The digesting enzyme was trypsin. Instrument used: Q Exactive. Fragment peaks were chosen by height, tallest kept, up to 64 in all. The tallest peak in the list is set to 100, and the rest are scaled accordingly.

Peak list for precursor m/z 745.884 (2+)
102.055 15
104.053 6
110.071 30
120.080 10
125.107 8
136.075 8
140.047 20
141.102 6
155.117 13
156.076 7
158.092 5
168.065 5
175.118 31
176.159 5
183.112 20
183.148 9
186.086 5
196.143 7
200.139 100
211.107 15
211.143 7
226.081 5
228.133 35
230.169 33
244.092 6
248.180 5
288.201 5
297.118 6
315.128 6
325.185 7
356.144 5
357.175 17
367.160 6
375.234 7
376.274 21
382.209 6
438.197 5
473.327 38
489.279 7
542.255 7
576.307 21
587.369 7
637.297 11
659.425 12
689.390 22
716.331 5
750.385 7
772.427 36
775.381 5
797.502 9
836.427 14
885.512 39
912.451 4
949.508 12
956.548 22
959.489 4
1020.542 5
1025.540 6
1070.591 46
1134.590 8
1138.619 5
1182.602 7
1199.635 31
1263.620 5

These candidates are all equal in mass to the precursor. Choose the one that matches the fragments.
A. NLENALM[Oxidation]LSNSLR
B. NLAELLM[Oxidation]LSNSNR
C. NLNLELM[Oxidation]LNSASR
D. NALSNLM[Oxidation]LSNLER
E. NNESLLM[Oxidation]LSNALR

The answer is NLENALM[Oxidation]LSNSLR, option A.

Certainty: very high, 99%
Peak assignments: 102.055 Imm-E | 104.053 Imm-M | 158.092 y1-17 | 175.118 y1 | 200.139 a2 | 211.107 b2-17 | 228.133 b2 | 288.201 y2 | 297.118 internal ENA-18 | 315.128 internal ENA | 357.175 b3 | 375.234 y3 | 489.279 y4 | 542.255 b5 | 576.307 y5 | 689.390 y6 | 772.427 y7-64 | 836.427 y7 | 885.512 y8-64 | 949.508 y8 | 956.548 y9-64 | 1020.542 y9 | 1070.591 y10-64 | 1134.590 y10 | 1199.635 y11-64 | 1263.620 y11